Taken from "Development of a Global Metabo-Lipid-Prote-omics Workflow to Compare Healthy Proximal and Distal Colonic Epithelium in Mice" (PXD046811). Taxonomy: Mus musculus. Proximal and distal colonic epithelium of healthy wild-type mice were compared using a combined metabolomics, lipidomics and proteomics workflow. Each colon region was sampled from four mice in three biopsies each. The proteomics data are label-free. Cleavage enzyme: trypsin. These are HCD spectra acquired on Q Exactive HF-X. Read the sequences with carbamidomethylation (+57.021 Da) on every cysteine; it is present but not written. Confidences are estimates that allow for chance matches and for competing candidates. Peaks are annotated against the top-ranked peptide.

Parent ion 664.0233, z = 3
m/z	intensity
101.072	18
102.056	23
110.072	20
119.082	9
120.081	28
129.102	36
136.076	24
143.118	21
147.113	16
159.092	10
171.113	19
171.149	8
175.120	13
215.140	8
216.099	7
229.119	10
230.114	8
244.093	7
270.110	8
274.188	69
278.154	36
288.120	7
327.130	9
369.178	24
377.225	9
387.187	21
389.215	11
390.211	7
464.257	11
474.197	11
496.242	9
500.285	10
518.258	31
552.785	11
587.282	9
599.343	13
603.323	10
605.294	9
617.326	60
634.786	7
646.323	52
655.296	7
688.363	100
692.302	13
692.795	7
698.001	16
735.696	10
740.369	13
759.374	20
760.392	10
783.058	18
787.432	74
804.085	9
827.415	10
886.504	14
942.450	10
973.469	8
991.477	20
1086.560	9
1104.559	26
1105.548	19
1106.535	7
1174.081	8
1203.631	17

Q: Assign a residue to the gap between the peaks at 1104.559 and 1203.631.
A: Observed 99.072, residue mass 99.068, matched to valine (V).

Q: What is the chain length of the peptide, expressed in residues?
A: Length: 17 residues.

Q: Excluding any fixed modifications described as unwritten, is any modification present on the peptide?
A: No.

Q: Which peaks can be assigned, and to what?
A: imm. Q 101.072; a1 102.056; imm. F 120.081; internal VA-28 143.118; internal VA 171.113; y1 175.120; internal SQ 216.099; internal VE 229.119; y2 274.188; b3-18 327.130; internal KEE-18 369.178; internal KEE 387.187; y3 389.215; b4-18 474.197; b8^2+ 496.242; y4 518.258; b9^2+ 552.785; b5-18 587.282; b5 605.294; y5 617.326; y6 688.363; y7 787.432; y8 886.504; b8-18 973.469; b8 991.477; b9 1104.559; b10 1203.631

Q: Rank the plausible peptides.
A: ESQFLKEELVVAVEDVR, 0.99

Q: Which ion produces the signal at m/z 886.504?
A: The peak at m/z 886.504 is y8: the last 8 residues (VVAVEDVR), charge 1+.

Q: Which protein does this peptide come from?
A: Catenin alpha-1 (Ctnna1, P26231), residues 82 to 98.